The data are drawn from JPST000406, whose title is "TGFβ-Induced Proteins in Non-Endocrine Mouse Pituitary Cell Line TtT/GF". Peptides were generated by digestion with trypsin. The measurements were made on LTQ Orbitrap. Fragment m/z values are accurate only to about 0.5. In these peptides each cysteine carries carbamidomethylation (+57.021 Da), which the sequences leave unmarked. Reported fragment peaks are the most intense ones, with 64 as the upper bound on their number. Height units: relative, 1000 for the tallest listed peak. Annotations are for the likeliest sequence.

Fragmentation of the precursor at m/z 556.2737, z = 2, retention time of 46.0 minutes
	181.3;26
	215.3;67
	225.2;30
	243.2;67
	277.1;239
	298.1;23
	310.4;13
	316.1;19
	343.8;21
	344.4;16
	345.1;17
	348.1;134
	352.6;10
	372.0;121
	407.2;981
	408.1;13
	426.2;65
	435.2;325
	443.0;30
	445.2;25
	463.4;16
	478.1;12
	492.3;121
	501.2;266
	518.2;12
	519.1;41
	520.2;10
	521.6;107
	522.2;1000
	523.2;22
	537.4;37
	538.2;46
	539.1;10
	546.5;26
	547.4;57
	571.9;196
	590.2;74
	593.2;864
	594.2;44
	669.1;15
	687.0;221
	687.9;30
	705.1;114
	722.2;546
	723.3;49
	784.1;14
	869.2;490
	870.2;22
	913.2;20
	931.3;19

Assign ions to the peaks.
407.2 [y3] | 522.2 [y4] | 593.2 [y5] | 722.2 [y6] | 869.2 [y7] | 435.2 [y7++] | 243.2 [b2] | 519.1 [b4] | 590.2 [b5] | 705.1 [b6] | 225.2 [b2-H2O] | 372.0 [b3-H2O] | 501.2 [b4-H2O] | 913.2 [b8-H2O] | 547.4 [parent-H2O++] | 408.1 [y3 iso1] | 520.2 [b4 iso1] | 523.2 [y4 iso1] | 594.2 [y5 iso1] | 723.3 [y6 iso1] | 870.2 [y7 iso1]

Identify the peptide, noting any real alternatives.
ELFEADPER[Label:13C(6)] (0.99)

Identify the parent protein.
Glucose-6-phosphate isomerase (Gpi, P06745), residues 28 to 36 (other genes whose proteins hold it: 1).

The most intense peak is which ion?
Peak at m/z 522.2, assigned y4: the last 4 residues (DPER), charge 1+.

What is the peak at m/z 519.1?
m/z 519.1 is assigned as b4, that is, the first 4 residues (ELFE), charge 1+.

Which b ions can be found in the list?
b2, b4, b5 and b6.